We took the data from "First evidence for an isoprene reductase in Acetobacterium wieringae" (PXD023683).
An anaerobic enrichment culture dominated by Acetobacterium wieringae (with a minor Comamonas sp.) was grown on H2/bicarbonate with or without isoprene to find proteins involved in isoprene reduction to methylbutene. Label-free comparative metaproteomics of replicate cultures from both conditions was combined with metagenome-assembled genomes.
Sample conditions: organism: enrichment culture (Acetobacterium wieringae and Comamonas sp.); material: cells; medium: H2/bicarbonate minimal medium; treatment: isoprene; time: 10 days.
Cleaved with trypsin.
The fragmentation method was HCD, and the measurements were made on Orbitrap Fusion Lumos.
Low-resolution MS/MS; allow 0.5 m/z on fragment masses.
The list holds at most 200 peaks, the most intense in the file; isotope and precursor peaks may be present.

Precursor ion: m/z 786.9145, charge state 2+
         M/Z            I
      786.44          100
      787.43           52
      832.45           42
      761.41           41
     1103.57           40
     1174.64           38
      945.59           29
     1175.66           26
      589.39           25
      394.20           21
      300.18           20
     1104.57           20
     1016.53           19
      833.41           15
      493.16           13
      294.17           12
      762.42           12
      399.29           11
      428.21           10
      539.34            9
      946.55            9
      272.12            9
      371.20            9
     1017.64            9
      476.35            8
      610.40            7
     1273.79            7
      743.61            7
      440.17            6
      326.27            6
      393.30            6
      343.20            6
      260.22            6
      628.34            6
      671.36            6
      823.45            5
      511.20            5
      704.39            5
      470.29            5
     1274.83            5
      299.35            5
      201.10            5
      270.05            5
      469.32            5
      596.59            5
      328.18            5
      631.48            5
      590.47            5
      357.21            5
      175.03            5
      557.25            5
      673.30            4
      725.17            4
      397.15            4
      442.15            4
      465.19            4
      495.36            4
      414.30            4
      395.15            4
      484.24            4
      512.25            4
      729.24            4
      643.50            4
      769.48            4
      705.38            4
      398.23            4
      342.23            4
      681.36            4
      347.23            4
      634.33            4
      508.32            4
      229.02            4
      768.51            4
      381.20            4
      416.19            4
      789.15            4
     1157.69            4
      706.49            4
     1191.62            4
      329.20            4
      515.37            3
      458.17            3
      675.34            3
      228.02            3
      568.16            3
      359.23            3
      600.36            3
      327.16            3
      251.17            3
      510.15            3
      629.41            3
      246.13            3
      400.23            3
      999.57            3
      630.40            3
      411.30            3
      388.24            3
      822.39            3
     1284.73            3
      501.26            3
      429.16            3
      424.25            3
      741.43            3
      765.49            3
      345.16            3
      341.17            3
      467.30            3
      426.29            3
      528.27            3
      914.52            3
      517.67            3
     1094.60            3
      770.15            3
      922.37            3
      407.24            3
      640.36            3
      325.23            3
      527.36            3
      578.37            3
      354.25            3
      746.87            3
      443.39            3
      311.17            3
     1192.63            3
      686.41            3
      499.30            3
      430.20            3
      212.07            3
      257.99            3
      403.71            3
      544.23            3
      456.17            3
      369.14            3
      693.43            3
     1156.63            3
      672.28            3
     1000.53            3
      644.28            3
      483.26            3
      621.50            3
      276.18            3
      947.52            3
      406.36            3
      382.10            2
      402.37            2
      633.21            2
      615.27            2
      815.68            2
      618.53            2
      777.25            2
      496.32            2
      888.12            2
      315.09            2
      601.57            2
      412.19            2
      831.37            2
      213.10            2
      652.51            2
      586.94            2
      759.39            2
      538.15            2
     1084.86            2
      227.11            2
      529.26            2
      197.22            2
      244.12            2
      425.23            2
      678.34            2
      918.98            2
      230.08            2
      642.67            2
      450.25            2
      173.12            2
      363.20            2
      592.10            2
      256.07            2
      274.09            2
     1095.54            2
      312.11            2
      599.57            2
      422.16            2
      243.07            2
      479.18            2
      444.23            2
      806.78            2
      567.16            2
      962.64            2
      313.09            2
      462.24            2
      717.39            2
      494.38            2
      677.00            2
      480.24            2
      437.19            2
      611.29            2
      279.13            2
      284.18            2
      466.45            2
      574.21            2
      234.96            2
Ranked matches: {"ADIVASALAGDLETAR": "99%"}
Elemental formula: C66H113N19O25; Calculated monoisotopic mass: 1571.8155 Da; Mass error: -0.7 ppm; Matched intensity: 41%; Backbone bonds with an ion: 13 of 15; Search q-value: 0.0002; Precursor neutral mass: 1571.814 Da
What each peak is: 175.03 y1, 246.13 y2, 272.12 a3, 300.18 b3, 347.23 y3, 371.20 a4, 381.20 b4-H2O, 399.29 b4, 400.23 b4 iso1, 470.29 b5, 476.35 y4, 539.34 b6-H2O, 557.25 b6, 589.39 y5, 590.47 y5 iso1, 600.36 a7, 610.40 b7-H2O, 611.29 b7-H2O iso1, 628.34 b7, 629.41 b7 iso1, 686.41 y6-H2O, 704.39 y6, 741.43 b8, 761.41 y7, 762.42 y7 iso1, 832.45 y8, 833.41 y8 iso1, 945.59 y9, 946.55 y9 iso1, 999.57 y10-NH3, 1016.53 y10, 1017.64 y10 iso1, 1103.57 y11, 1104.57 y11 iso1, 1156.63 y12-H2O, 1174.64 y12, 1175.66 y12 iso1, 1273.79 y13, 1274.83 y13 iso1